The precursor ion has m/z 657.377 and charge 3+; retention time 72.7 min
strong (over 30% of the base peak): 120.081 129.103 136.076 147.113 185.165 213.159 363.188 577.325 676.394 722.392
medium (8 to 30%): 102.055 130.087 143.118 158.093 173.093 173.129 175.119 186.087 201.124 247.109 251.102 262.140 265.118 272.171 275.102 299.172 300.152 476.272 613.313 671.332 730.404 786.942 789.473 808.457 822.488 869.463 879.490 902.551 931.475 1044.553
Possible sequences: {"LVNALGENKELIVTITDK": 0.99}
Mods: none
Formula: C87H152N22O29
Backbone bonds with an ion: 11 of 17
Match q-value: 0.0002
Source protein: Cell wall binding protein cwp2 (cwp2, Q183M5)
Taxon: Clostridioides difficile
Measured neutral mass: 1969.109 Da
Ion assignments:
147.113 y1
262.140 y2
363.188 y3
476.272 y4
577.325 y5
676.394 y6
789.473 y7
902.551 y8
730.404 y13(2+)
786.942 y14(2+)
879.490 y16(2+)
213.159 b2
129.103 y1-H2O
130.087 y1-NH3
173.093 y3-H2O(2+)
185.165 a2
158.093 internal NA-CO
173.129 internal VT-CO
186.087 internal NA
201.124 internal VT
299.172 internal NAL
102.055 immonium E

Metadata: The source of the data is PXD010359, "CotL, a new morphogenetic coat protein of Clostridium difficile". The specimen is from Clostridioides difficile 630. Spore protein pellets in 8 M urea/100 mM NH4HCO3, sonicated, reduced (TCEP), alkylated (iodoacetamide), digested with Lys-C then trypsin, C18 desalted; nLC-1000 coupled to Q Exactive HF, DDA. Sample conditions: strain: 630; material: spores; extract: total spore proteins, urea 8 M. The protease used was trypsin. Fragmentation: HCD; instrument: Q Exactive HF.